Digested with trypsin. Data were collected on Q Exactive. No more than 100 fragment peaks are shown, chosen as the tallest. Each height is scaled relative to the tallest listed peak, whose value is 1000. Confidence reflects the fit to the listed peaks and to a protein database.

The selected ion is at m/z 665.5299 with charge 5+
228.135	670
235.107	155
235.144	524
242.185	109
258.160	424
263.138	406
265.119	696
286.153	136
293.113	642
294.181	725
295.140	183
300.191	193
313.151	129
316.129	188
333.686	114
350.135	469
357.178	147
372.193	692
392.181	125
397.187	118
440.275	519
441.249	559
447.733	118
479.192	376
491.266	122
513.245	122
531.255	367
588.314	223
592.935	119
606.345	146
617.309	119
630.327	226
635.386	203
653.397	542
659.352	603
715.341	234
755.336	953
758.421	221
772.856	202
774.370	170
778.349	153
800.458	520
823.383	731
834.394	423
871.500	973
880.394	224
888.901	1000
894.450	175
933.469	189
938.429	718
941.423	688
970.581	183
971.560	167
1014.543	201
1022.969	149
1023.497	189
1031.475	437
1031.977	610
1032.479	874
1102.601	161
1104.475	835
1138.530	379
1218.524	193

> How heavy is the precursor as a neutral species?
Multiplying (m/z − 1.00728) by 5 gives a neutral mass of 3322.613 Da.

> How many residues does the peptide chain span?
A total of 28 residues.

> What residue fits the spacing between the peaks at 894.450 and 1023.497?
Gap 129.047: glutamate (E), residue mass 129.043.

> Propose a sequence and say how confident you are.
  VLKPGGTFAVYEWVMTDKYDENNPEHRK (99%)

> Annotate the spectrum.
440.28 y3 | 333.69 y5++ | 894.45 y7 | 447.73 y7++ | 1023.50 y8 | 1138.53 y9 | 715.34 y11++ | 772.86 y12++ | 823.38 y13++ | 888.90 y14++ | 592.94 y14+++ | 938.43 y15++ | 1031.48 y16++ | 653.40 b7 | 800.46 b8 | 871.50 b9 | 970.58 b10 | 880.39 y14-NH3++ | 1022.97 y16-NH3++ | 635.39 b7-H2O | 313.15 int. PGGT | 392.18 int. VYE | 479.19 int. YEW | 531.26 int. PGGTFA | 1031.98 y16++ isotope | 1032.48 y16++ 2nd isotope

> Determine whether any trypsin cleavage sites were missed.
2: after K18 and R27.

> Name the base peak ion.
Identity of m/z 888.901: y14++ - the last 14 residues (MTDKYDENNPEHRK), charge 2+.